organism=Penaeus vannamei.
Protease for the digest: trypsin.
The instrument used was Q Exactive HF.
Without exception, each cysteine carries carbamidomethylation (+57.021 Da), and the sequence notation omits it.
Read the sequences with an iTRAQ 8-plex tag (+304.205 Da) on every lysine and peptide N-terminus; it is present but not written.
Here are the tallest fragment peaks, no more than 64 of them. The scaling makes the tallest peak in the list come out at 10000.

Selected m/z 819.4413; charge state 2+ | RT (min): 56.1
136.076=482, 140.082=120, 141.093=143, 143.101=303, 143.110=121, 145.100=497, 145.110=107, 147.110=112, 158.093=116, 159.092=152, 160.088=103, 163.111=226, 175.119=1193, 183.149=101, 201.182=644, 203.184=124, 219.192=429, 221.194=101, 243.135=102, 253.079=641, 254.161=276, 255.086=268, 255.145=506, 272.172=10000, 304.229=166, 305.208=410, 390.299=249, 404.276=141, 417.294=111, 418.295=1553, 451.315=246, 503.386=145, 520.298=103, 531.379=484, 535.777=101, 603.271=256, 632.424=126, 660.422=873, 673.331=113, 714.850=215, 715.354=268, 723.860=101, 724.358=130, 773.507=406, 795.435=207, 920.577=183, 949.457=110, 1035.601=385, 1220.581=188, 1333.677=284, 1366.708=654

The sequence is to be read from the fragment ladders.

The precursor is at m/z 819.4413, its charge is 2+, and its neutral mass is 1636.868 Da.

The y ions, taken from the C-terminus, build up from water plus a proton (19.018):
y1 175.119: +156.101 = R
y2 272.172: +97.053 = P
y? 603.271: +331.099 = a stretch of undetermined residues
y? 1220.581: +617.310 = a stretch of undetermined residues
From the last y ion to the intact peptide (MH+): 417.29 = L/I with the terminal +304.21

b series read N-terminus first; origin at a proton (1.007):
b1 418.295: +417.288 = L/I with the terminal +304.21
b2 531.379: +113.084 = L/I
b3 660.422: +129.043 = E
b4 773.507: +113.085 = L/I
b5 920.577: +147.070 = F
b6 1035.601: +115.024 = D
b? 1366.708: +331.107 = a stretch of undetermined residues
Taking water and the last b ion from MH+ leaves 253.16 = possibly P + R (order not shown)

That gives LLELFD<gap 331.107>PR; these steps do not settle the rest. I and L are not distinguished.

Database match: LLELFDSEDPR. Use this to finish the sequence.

Gap 331.107 -> SED (331.102)
The peptide's calculated mass is 1636.862 Da.

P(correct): 99%
Assignments: 175.119 -> y1; 272.172 -> y2; 603.271 -> y5; 1220.581 -> y10; 418.295 -> b1; 531.379 -> b2; 660.422 -> b3; 773.507 -> b4; 920.577 -> b5; 1035.601 -> b6; 1366.708 -> b9; 158.093 -> y1-NH3; 254.161 -> y2-H2O; 255.145 -> y2-NH3; 390.299 -> a1; 503.386 -> a2; 632.424 -> a3; 243.135 -> LE internal